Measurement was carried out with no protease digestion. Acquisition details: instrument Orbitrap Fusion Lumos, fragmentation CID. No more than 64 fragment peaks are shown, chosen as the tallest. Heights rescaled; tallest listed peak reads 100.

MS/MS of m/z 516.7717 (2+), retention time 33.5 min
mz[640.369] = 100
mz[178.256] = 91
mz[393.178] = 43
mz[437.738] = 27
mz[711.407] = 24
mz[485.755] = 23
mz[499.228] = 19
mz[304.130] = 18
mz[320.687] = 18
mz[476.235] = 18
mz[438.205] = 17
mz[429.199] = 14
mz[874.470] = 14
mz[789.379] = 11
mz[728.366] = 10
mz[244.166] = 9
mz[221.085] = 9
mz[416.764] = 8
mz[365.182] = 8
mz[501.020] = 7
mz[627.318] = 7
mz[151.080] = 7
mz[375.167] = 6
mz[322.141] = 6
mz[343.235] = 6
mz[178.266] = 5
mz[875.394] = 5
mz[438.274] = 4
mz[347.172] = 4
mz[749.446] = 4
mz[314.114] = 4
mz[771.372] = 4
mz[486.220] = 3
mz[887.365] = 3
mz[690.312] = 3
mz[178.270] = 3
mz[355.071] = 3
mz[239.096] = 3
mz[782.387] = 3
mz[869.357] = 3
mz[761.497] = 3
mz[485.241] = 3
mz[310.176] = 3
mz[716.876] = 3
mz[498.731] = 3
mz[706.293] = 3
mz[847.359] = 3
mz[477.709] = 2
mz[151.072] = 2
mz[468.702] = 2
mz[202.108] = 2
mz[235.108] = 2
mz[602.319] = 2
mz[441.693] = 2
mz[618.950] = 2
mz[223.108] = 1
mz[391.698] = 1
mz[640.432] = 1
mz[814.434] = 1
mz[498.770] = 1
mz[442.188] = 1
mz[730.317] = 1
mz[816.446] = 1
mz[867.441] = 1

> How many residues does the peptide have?
Number of residues: 10.

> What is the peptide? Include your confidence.
#1 GTYAPAEVPK 99%

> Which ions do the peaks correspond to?
235.108: YA internal; 244.166: y2; 304.130: b3-18; 320.687: y6^2; 322.141: b3; 343.235: y3; 365.182: a4; 375.167: b4-18; 393.178: b4; 437.738: y8^2; 640.369: y6; 690.312: b7; 711.407: y7; 771.372: b8-18; 789.379: b8; 874.470: y8